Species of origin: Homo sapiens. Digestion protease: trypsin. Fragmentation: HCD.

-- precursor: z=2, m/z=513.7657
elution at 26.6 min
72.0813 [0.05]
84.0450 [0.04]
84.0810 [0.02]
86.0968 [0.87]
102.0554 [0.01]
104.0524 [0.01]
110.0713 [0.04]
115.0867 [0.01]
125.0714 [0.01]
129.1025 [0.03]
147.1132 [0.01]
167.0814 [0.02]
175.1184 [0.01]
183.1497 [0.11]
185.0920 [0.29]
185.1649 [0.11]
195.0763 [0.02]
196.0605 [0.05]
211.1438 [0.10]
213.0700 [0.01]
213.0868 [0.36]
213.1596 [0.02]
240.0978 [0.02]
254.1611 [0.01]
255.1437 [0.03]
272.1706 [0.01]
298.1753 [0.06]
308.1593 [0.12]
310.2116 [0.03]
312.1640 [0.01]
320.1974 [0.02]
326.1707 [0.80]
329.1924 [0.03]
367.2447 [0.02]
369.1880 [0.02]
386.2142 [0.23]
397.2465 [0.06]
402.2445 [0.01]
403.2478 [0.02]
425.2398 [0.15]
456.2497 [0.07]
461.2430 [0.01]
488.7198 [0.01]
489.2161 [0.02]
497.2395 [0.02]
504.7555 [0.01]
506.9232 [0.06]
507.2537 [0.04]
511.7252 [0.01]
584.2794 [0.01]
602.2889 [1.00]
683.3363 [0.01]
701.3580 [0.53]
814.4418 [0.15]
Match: DPLVSEGGPR (0.99)
PTMs: none; Formula: C43H71N13O16; Theoretical neutral mass: 1025.5142 Da; Error: +2.6 ppm; Cleavages seen: 8 of 9; Protein match: Prickle planar cell polarity protein 3 (PRICKLE3, O43900); Organism: Homo sapiens; Neutral mass: 1025.517 Da; Residues whose order the peaks leave open: S5-E6
Ions assigned:
175.1184,y1
272.1706,y2
329.1924,y3
386.2142,y4
602.2889,y6
701.3580,y7
814.4418,y8
456.2497,y9^2
213.0868,b2
326.1707,b3
425.2398,b4
254.1611,y2-H2O
255.1437,y2-NH3
312.1640,y3-NH3
369.1880,y4-NH3
584.2794,y6-H2O
195.0763,b2-H2O
308.1593,b3-H2O
185.0920,a2
298.1753,a3
397.2465,a4
504.7555,precursor-H2O^2
183.1497,int. PL-CO
185.1649,int. LV-CO
211.1438,int. PL
213.1596,int. LV
310.2116,int. PLV
72.0813,V immonium
84.0450,E-H2O immonium
86.0968,L/I immonium
102.0554,E immonium